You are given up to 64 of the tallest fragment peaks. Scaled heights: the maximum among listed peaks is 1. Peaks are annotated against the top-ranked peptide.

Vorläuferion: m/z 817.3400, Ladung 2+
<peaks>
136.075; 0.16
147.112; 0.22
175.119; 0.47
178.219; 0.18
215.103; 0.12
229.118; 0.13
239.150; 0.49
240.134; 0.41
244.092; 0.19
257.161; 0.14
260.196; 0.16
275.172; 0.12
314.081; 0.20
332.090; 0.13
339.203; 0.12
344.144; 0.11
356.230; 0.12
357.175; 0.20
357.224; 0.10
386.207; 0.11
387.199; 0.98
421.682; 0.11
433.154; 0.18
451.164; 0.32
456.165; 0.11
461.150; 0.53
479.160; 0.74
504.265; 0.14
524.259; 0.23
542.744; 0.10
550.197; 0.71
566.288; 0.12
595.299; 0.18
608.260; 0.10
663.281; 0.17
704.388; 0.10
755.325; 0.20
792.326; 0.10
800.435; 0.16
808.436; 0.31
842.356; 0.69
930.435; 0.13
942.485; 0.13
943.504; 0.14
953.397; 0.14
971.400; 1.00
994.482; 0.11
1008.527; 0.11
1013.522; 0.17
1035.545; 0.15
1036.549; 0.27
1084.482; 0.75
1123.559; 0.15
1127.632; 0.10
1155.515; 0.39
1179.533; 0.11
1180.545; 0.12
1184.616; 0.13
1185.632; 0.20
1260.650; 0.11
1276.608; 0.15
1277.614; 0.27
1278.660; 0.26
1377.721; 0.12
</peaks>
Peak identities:
175.119 → y1 +R
387.199 → y3 +PD
524.259 → y4 +H
595.299 → y5 +A
755.325 → y6 +C[+57.0215]
842.356 → y7 +S
421.682 → y7++
971.400 → y8 +E
1084.482 → y9 +L
542.744 → y9++
1155.515 → y10 +A
332.090 → b3 +C[+39.9949]TS
479.160 → b4 +F
550.197 → b5 +A
663.281 → b6 +L
792.326 → b7 +E
953.397 → y8-H2O
314.081 → b3-H2O
461.150 → b4-H2O
451.164 → a4
456.165 → int SC[+57.0215]AH
Match: C[+39.9949]TSFALESC[+57.0215]AHPDR
ID confidence: 0.70
Not ruled out: none of these [0.30]

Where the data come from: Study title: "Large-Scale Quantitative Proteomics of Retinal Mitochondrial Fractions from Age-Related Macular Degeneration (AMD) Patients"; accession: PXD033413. The sample was taken from Homo sapiens. The sample: material: retinal pigment epithelium, organelle-enriched fraction; clinical group: no AMD (Minnesota Grading System stage 1). Protease for the digest: trypsin. The mass spectrometer used for acquisition was Orbitrap Fusion Lumos.